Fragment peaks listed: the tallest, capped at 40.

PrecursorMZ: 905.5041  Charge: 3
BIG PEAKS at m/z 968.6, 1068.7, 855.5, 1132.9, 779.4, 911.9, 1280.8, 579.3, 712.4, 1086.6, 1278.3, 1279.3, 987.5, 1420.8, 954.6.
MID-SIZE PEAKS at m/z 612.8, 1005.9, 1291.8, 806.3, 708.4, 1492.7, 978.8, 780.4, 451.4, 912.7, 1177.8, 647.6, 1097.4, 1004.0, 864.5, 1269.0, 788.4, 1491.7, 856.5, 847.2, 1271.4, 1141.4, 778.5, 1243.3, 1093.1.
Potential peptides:
#1 (tmtpro)-EIGAIAQVHAENGDLIAEGAK(tmtpro) (confidence 0.99)
Mass error: +0.3 ppm
Bonds covered: 15 of 20
From protein: Dihydropyrimidinase (Dpys, Q9EQF5)
Location: 184-204
Measured neutral mass: 2713.490 Da
Order not shown by the fragments: I2-I5, A6-Q7, G13-D14
Matched peaks:
968.6 → b16²⁺
1068.7 → b18²⁺
855.5 → b14²⁺
1132.9 → b20²⁺
779.4 → y5
911.9 → b15²⁺
579.3 → y3
712.4 → b11²⁺
1086.6 → b8
987.5 → b7
1420.8 → y11
612.8 → b9²⁺
1291.8 → y10
708.4 → y4
780.4 → y5+i
451.4 → y1
1177.8 → y9
1097.4 → b19²⁺
1004.0 → b17²⁺
864.5 → y14²⁺
788.4 → b5
1491.7 → y12
1141.4 → y20²⁺

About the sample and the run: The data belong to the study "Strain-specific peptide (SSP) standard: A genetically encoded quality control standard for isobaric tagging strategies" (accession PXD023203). The biological source of the sample is Mus musculus. Experimental condition: material: liver; mixed channels: liver from 8 mouse strains (129S1/SvImJ, A/J, C57BL/6J, CAST/EiJ, NOD/ShiLtJ, NZO/HlLtJ, PWK/PhJ, WSB/EiJ). Peptides were produced with trypsin as the protease. Instrument used: Orbitrap Eclipse. Fragmentation used: CID. Fragments were measured at unit resolution, so match them within 0.5 m/z.